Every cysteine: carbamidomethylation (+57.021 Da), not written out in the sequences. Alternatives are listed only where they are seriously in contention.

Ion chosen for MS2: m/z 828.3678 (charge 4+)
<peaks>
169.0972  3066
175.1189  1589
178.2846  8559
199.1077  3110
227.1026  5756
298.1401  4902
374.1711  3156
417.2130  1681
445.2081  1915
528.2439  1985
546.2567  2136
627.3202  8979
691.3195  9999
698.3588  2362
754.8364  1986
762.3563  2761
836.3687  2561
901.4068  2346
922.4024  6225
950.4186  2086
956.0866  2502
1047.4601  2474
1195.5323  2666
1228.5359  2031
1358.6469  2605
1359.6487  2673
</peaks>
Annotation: 175.1189 -> y1 +R; 691.3195 -> y6; 762.3563 -> y7 +A; 754.8364 -> y15^2; 836.3687 -> y16^2 +Y; 1047.4601 -> y20^2; 922.4024 -> y26^3; 956.0866 -> y27^3 +T; 169.0972 -> b2 +AP; 298.1401 -> b3 +E; 445.2081 -> b4 +F; 546.2567 -> b5 +T; 627.3202 -> y6-CH4SO; 698.3588 -> y7-CH4SO; 528.2439 -> b5-H2O; 417.2130 -> a4; 199.1077 -> internal-TP; 227.1026 -> internal-PE; 374.1711 -> internal-PEF
Peptide matches:
1. APEFTPSQTEEGDLHYGHGEAGTHAPGM(+15.99)SQR, 90%
Modifications: oxidation on M28
Chemical formula: C139H204N42O51S
Calculated monoisotopic mass: 3309.4381 Da
Precursor mass error: +1.2 ppm
Bond coverage: 10 of 30
Organism: Escherichia coli
Neutral mass: 3309.442 Da

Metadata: Sample: Escherichia coli. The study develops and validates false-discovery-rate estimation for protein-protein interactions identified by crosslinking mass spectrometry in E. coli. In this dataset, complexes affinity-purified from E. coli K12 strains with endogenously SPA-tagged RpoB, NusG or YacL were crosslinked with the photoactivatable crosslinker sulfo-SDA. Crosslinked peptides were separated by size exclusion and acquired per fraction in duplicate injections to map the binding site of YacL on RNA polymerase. Digestion of the proteins employed trypsin. The data come from Orbitrap Fusion Lumos.